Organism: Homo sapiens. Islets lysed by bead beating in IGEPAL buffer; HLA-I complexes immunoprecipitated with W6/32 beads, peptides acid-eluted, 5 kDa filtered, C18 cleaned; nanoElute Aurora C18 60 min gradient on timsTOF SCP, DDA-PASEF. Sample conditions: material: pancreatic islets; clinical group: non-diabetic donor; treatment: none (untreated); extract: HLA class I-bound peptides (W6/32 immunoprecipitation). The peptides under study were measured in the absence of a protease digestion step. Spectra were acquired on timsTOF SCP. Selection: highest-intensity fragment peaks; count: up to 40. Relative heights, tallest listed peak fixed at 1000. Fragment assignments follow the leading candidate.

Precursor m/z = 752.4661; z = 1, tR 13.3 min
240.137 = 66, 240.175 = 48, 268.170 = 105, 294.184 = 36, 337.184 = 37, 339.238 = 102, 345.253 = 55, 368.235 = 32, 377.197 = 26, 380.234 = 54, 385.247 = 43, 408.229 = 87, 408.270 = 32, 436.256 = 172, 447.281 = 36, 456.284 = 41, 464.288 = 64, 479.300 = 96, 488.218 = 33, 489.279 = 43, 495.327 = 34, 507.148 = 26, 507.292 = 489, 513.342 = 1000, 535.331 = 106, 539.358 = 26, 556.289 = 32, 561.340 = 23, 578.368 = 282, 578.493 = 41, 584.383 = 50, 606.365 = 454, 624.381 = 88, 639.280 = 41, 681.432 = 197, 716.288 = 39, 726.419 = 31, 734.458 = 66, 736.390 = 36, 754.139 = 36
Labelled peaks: 345.253 is y3 +VVK, 513.342 is y5 +PA, 584.383 is y6 +A, 681.432 is y7 +P, 240.137 is b3 +APA, 337.184 is b4 +P, 408.229 is b5 +A, 507.292 is b6 +V, 606.365 is b7 +V, 489.279 is b6-H2O, 380.234 is a5, 479.300 is a6, 578.368 is a7, 734.458 is prec-H2O, 268.170 is internal PAV, 436.256 is internal PAPAV, 535.331 is internal PAPAVV
Best hit: APAPAVVK (0.99)
PTMs: none; Elemental formula: C35H61N9O9; Calculated monoisotopic mass: 751.4592 Da; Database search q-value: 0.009; Protein: Large ribosomal subunit protein eL8 (RPL7A, P62424); Residues: 13-20; Precursor neutral mass: 751.459 Da; Order taken from the database: none